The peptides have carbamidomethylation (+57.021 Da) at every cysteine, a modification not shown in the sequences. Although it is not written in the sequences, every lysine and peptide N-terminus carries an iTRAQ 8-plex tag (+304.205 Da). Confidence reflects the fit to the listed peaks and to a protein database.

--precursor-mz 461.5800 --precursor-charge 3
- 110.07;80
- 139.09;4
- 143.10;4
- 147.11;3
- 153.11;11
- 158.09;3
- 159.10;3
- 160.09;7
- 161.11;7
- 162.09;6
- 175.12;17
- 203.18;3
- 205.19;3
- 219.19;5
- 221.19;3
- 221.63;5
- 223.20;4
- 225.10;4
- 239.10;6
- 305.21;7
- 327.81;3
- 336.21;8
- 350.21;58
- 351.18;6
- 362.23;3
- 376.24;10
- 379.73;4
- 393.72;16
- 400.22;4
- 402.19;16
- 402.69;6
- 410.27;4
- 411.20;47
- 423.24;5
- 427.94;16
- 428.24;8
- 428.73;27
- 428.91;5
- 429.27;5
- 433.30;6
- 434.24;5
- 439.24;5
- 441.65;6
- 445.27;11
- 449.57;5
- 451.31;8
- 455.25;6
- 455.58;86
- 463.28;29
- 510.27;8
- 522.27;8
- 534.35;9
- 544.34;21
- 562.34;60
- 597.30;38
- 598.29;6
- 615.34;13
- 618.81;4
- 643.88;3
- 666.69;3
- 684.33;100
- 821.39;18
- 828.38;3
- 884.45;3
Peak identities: 110.07 immonium H | 158.09 y1-NH3 | 175.12 y1 | 225.10 internal HS | 305.21 cleaved tag | 350.21 b4++ | 376.24 b1 | 393.72 b5++ | 402.19 y7-H2O++ | 402.69 y7-NH3++ | 411.20 y7++ | 423.24 y3 | 428.24 b6-H2O++ | 445.27 b2-H2O | 455.58 prec-H2O+++ | 463.28 b2 | 510.27 y4 | 522.27 b8-H2O++ | 534.35 a3 | 544.34 b3-H2O | 562.34 b3 | 597.30 y5 | 684.33 y6 | 821.39 y7
ID: ASVHSSSTFR (99%)
Mods: only the fixed ones; Matched intensity: 74%; Bonds covered: 8 of 9; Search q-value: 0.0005; Taxon: Phaeodactylum tricornutum; Stretches of unproven order: T8-F9

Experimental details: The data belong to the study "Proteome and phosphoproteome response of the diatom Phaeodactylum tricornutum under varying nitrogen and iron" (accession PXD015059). The sample originates from Phaeodactylum tricornutum. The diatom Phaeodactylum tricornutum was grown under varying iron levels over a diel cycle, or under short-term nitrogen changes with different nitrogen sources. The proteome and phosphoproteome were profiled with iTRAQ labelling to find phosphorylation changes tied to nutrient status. Conditions of this sample: material: cells. The sample was digested using trypsin. These spectra were measured on LTQ Orbitrap Velos.